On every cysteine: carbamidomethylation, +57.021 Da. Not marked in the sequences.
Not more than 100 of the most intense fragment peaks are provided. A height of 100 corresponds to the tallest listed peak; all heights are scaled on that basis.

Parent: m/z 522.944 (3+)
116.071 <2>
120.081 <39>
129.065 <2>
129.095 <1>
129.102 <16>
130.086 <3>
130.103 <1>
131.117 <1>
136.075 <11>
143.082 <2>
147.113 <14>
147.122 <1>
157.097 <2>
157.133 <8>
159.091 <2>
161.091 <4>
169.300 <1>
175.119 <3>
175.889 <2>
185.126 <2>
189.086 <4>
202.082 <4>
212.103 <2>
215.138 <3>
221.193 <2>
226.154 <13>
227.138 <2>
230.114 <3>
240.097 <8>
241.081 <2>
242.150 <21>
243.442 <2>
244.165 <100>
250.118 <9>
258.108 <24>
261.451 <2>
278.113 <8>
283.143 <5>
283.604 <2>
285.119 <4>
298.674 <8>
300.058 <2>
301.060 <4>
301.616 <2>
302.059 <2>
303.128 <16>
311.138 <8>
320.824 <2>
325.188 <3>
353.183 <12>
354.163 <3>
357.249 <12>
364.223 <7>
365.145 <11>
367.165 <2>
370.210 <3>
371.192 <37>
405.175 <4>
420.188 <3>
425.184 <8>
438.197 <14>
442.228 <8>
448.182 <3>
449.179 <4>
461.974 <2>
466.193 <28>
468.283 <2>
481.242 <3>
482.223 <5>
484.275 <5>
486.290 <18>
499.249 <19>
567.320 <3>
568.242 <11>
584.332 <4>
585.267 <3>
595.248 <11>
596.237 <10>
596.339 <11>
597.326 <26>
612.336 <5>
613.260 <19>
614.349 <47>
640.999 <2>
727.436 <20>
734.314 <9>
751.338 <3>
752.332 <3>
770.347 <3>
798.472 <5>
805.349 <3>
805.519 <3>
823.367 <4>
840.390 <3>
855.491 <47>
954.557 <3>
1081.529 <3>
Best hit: TSNYFVGAIQEIPK
Confidence in the match: high
Share of listed intensity explained: 84%
Stretches of unproven order: T1-S2
What each peak is: y1 +K 147.113, y2 +P 244.165, y3 +I 357.249, y4 +E 486.290, y5 +Q 614.349, y6 +I 727.436, y6++ 364.223, y7 +A 798.472, y8 +G 855.491, y9 +V 954.557, b2 +TS 189.086, b3 +N 303.128, b4 +Y 466.193, b5 +F 613.260, b8 +VGA 840.390, b10 +IQ 1081.529, y1-H2O 129.102, y1-NH3 130.086, y2-H2O 226.154, y2-NH3 227.138, y4-H2O 468.283, y5-H2O 596.339, y5-NH3 597.326, y5-H2O++ 298.674, b3-H2O 285.119, b4-H2O 448.182, b5-H2O 595.248, b5-NH3 596.237, b7-H2O 751.338, b7-NH3 752.332, b8-NH3 823.367, a2 161.091, a4 438.197, a5 585.267, internal GA 129.065, internal VG 157.097, internal AI-CO 157.133, internal AI 185.126, internal SN 202.082, internal QE-CO 230.114, internal QE-H2O 240.097, internal IQ 242.150, internal NY-CO 250.118, internal QE 258.108, internal NY 278.113, internal YF-CO 283.143, internal YF 311.138, internal IQE-H2O 353.183, internal SNY 365.145, internal GAIQ 370.210, internal IQE 371.192, internal NYF 425.184, internal AIQE 442.228, internal IQEI 484.275, imm F 120.081, imm Y 136.075

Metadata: Biological source: Homo sapiens. How were the ions fragmented? By HCD.